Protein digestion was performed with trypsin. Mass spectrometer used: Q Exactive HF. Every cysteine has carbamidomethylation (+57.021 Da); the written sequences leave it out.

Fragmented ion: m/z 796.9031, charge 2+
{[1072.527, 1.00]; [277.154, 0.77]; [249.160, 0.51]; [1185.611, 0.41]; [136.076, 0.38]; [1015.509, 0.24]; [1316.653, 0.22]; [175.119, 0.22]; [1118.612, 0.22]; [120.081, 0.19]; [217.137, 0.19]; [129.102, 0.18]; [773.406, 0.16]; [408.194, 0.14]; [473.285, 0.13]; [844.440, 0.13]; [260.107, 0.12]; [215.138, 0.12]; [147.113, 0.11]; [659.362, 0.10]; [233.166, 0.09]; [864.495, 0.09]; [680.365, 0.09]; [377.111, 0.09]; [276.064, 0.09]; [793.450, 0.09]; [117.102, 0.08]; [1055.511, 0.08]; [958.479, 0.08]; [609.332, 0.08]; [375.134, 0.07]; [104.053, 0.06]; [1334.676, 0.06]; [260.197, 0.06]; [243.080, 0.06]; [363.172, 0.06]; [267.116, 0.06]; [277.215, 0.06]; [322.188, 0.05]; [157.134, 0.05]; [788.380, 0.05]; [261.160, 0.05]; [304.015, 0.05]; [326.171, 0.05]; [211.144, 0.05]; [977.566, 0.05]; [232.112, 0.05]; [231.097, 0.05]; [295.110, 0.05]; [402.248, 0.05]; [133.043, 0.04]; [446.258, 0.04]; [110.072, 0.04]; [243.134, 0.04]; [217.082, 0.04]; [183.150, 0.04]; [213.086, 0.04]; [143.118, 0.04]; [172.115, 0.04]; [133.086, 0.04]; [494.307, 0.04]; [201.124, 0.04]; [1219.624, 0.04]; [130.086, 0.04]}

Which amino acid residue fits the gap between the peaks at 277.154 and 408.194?
The match is methionine (M): gap 131.040, residue mass 131.040.

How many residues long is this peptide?
Residues: 14.

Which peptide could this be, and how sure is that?
1. LYMIGGNANWANIR, confident, 99%

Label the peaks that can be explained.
[(104.053, "imm M"), (136.076, "imm Y"), (175.119, "y1"), (249.160, "a2"), (267.116, "int(YM-CO)"), (277.154, "b2"), (295.110, "int(YM)"), (402.248, "y3"), (408.194, "b3"), (473.285, "y4"), (659.362, "y5"), (773.406, "y6"), (844.440, "y7"), (958.479, "y8"), (1015.509, "y9"), (1055.511, "y10-NH3"), (1072.527, "y10"), (1185.611, "y11"), (1316.653, "y12")]

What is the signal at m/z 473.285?
m/z 473.285 is assigned as y4, that is, the last 4 residues (ANIR), charge 1+.

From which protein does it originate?
Sulfatase (HCBAA847_0006, A0AAI8MLP6), residues 367 to 380; the same sequence is also encoded elsewhere (other genes: 1).

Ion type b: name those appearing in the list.
b2 and b3.

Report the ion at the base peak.
That's y10 at m/z 1072.527, in other words the last 10 residues (GGNANWANIR), charge 1+.